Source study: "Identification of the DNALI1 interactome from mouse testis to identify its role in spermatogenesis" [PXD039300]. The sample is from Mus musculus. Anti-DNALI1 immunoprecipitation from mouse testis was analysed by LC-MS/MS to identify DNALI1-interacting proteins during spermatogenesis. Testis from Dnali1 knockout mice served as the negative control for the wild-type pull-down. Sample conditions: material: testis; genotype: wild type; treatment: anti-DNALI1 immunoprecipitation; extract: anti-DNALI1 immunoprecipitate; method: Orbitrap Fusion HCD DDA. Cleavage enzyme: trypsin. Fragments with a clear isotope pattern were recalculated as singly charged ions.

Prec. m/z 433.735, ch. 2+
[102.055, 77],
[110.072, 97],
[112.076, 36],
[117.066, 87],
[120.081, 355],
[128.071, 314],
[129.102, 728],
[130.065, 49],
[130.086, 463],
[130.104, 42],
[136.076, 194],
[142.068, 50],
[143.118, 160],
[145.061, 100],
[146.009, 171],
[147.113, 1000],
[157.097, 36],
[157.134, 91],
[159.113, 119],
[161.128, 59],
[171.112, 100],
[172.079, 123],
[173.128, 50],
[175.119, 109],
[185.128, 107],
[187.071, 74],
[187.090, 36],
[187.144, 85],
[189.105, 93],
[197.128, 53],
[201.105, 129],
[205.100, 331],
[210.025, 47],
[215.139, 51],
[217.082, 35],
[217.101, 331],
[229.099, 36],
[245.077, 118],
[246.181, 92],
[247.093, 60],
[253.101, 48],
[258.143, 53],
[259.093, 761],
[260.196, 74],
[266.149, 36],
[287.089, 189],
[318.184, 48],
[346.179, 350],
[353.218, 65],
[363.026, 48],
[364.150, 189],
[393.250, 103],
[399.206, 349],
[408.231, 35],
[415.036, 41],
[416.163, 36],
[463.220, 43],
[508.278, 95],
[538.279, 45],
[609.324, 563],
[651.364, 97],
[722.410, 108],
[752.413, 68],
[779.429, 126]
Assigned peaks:
| m/z | ion |
|---|---|
| 117.07 | a2 |
| 120.08 | imm(F) |
| 129.10 | y1-H2O |
| 130.09 | y1-NH3 |
| 130.10 | y1-H2O isotope |
| 145.06 | b2 |
| 147.11 | y1 |
| 246.18 | y2 |
| 258.14 | b3 |
| 364.15 | int TDF |
| 393.25 | y3 |
| 463.22 | int TDFV |
| 508.28 | y4 |
| 609.32 | y5 |
| 722.41 | y6 |
| 779.43 | y7 |
Peptide call: SGITDFVK
Est. probability: 0.99
Other candidates: n/a
Modified residues: none
Theoretical neutral mass: 865.4545 Da
Explained intensity: 42%
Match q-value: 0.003
Cleavage: one end was not made by the enzyme
Order taken from the database: none